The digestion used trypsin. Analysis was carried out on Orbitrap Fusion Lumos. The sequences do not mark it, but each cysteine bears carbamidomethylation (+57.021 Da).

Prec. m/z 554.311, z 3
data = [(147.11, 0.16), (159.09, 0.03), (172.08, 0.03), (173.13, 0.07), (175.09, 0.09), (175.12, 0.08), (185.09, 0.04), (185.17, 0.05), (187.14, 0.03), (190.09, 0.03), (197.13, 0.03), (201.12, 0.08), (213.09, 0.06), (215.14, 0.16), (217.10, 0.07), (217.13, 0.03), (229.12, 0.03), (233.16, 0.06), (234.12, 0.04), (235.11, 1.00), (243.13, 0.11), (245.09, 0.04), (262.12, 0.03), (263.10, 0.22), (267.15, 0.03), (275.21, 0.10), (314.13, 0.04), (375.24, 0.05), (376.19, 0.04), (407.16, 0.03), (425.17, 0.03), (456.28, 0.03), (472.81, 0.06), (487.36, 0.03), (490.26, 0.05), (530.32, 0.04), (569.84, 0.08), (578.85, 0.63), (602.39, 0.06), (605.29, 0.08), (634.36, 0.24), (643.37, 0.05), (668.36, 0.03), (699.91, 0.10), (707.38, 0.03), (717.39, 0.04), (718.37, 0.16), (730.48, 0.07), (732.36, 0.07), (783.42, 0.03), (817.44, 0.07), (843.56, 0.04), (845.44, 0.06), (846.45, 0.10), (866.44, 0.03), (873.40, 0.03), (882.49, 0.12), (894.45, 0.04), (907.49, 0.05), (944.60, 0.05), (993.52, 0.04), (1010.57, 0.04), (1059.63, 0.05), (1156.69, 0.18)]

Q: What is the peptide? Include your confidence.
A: DFLEPDTIKDLVKK
Conf.: firm
Runners-up: none in contention

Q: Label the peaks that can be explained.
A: 147.11: y1 +K, 275.21: y2 +K, 487.36: y4 +LV, 602.39: y5 +D, 730.48: y6 +K, 843.56: y7 +I, 944.60: y8 +T, 472.81: y8(2+), 1059.63: y9 +D, 530.32: y9(2+), 1156.69: y10 +P, 578.85: y10(2+), 643.37: y11(2+) +E, 699.91: y12(2+) +L, 263.10: b2 +DF, 376.19: b3 +L, 569.84: y10-18(2+), 634.36: y11-18(2+), 245.09: b2-18, 235.11: a2, 185.09: int(PD-28), 187.14: int(TI-28), 197.13: int(TI-18), 201.12: int(DL-28), 213.09: int(PD), 215.14: int(TI), 229.12: int(DL), 243.13: int(LE), 314.13: int(PDT), 456.28: int(KDLV)

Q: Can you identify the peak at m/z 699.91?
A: Ion y12(2+) is the peak at m/z 699.91: the last 12 residues (LEPDTIKDLVKK), charge 2+.

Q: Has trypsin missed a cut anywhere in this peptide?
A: Missed cleavage count: 2; located after K9 and K13.

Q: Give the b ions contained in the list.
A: b2 and b3.

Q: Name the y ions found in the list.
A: y1, y2, y4, y5, y6, y7, y8, y9, y10, y11 and y12.